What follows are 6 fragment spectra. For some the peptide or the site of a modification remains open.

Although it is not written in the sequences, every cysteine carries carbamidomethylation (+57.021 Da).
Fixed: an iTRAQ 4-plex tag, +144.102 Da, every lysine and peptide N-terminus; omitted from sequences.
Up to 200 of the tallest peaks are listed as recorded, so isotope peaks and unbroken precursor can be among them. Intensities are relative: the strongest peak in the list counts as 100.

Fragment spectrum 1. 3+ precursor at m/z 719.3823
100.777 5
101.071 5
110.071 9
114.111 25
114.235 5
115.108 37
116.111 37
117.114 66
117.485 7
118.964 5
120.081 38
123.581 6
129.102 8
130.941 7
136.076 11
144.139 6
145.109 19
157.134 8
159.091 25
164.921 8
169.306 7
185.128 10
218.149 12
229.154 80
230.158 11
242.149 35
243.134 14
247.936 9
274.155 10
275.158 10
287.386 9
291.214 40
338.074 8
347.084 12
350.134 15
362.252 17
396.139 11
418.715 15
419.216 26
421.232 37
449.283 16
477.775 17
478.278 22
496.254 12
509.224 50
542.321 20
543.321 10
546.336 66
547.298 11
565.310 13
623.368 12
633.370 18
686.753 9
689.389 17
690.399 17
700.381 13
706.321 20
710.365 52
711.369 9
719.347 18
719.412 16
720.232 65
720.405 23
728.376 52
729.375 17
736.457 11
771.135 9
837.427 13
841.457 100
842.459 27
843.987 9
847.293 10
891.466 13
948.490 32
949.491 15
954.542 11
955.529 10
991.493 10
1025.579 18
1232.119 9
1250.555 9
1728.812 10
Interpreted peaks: no assignments
Possible peptides: no confident match

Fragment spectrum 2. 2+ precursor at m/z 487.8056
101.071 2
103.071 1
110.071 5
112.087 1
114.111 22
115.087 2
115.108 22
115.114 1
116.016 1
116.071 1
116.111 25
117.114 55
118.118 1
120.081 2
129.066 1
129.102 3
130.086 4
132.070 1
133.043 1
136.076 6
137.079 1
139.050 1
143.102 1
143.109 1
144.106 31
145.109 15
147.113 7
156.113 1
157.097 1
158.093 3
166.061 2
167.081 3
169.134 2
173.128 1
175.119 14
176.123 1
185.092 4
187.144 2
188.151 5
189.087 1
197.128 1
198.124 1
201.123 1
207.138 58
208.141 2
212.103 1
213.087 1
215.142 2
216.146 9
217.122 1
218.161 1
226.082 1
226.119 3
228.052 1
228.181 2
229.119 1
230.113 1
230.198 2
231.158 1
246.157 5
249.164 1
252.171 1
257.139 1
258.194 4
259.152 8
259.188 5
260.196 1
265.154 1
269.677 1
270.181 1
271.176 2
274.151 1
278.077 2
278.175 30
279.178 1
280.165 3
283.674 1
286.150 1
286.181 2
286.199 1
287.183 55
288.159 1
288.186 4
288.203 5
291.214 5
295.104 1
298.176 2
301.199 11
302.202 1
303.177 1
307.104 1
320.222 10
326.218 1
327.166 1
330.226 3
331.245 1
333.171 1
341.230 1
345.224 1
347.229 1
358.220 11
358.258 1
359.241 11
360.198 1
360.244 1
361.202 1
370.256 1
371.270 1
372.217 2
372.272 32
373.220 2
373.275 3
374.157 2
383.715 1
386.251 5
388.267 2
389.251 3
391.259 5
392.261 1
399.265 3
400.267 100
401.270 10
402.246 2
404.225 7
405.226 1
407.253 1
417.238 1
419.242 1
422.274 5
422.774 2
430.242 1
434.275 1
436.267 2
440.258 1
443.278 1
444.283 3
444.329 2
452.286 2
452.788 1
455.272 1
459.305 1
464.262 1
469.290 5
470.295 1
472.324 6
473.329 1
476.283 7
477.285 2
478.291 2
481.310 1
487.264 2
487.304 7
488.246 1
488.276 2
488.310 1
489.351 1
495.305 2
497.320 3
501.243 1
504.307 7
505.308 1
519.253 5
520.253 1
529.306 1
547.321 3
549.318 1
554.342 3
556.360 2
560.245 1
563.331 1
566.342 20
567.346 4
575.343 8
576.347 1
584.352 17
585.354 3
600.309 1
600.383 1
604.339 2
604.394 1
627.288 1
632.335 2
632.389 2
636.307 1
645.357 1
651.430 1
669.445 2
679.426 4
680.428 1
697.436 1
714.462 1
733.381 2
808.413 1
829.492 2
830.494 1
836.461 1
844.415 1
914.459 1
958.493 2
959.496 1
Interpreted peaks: no assignments
Possible peptides: none found

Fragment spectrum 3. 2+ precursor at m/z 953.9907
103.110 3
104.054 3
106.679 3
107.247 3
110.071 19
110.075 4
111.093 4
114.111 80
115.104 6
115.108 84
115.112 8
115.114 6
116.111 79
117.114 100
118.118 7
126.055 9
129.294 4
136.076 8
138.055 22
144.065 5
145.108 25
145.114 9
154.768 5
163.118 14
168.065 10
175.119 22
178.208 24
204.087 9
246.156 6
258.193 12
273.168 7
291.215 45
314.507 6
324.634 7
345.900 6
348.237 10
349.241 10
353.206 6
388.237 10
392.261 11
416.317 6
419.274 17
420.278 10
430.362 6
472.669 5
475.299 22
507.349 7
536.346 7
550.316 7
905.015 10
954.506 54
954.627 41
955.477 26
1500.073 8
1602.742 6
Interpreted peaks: no assignments
Possible peptides: none found

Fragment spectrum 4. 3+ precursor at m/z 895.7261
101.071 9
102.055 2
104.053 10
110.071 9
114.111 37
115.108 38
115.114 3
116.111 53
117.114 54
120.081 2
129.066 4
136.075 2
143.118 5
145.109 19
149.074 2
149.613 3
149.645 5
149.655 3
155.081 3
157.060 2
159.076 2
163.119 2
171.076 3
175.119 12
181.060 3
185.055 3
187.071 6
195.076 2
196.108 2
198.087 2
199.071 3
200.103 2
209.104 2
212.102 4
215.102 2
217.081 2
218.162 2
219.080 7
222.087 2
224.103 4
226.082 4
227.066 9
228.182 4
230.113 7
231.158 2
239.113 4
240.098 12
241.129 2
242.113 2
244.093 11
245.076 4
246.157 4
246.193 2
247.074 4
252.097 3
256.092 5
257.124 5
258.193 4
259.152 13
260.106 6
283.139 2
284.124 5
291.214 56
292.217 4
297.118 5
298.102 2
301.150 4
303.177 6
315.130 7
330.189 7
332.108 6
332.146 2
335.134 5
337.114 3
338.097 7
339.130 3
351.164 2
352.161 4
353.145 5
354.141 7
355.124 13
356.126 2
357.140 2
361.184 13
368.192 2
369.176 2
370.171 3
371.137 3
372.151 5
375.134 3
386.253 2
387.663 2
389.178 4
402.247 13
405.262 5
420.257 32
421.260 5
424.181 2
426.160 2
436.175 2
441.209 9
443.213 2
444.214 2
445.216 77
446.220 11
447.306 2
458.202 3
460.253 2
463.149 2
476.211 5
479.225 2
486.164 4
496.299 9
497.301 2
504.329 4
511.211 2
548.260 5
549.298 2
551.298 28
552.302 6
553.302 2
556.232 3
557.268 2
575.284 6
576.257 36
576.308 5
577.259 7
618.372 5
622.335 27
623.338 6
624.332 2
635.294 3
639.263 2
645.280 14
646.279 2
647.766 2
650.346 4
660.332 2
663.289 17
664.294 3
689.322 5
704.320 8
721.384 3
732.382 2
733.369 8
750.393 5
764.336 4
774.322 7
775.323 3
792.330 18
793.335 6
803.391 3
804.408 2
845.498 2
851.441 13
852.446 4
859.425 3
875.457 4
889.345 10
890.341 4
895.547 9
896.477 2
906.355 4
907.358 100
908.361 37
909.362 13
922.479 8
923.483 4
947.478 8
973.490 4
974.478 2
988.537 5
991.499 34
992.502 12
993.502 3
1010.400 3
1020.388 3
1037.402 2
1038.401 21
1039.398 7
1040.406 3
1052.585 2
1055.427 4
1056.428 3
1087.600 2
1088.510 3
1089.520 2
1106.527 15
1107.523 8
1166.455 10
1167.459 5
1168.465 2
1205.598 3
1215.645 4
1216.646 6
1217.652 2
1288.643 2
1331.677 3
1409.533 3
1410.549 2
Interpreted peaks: no assignments
Possible peptides: no peptide assigned

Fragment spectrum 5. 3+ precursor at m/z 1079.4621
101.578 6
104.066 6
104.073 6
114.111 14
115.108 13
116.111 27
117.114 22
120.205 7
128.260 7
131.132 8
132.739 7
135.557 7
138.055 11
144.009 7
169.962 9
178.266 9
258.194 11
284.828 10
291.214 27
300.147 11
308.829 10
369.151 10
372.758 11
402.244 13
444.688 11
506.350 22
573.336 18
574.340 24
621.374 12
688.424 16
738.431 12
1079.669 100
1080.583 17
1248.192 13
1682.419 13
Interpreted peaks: no assignments
Possible peptides: no confident match

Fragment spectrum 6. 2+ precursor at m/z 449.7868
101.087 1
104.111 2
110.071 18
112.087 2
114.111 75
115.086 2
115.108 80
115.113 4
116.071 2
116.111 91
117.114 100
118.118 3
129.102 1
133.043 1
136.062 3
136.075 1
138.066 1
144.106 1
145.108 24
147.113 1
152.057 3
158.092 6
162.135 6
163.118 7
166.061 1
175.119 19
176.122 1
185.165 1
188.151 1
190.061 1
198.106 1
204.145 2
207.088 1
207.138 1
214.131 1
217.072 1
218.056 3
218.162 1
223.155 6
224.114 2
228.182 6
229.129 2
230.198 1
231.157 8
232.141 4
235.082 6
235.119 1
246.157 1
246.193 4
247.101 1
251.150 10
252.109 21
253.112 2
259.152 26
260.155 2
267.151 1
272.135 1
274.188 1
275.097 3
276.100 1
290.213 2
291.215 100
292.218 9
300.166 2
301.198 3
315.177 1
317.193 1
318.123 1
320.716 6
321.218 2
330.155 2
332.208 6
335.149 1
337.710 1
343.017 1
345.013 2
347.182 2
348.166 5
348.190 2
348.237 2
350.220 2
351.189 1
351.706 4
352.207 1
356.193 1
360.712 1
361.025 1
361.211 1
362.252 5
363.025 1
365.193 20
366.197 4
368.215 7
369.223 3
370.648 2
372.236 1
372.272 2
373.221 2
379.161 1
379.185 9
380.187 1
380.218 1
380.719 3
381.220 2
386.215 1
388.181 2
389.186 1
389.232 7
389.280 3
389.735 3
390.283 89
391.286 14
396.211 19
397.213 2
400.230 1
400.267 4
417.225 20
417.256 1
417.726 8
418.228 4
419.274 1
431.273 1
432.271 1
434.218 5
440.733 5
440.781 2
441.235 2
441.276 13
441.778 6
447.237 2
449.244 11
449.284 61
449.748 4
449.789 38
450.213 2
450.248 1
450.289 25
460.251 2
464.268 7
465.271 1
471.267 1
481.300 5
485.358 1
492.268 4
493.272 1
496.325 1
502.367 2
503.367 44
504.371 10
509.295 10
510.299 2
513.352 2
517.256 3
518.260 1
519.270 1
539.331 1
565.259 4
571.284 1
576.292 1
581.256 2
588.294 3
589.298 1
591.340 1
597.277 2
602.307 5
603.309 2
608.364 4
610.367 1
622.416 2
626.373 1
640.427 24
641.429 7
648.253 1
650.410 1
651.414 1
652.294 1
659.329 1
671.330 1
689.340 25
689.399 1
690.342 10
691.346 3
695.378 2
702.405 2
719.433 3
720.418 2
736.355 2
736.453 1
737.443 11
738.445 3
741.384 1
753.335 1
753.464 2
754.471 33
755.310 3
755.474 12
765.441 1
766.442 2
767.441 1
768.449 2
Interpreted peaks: no assignments
Possible peptides: no peptide assigned

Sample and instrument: The sample under study is from Mus musculus. Experimental condition: material: sperm; itraq mix: Cmtm4 knockout and wild type. Proteolysis was carried out with trypsin. Mass spectrometer used: Q Exactive.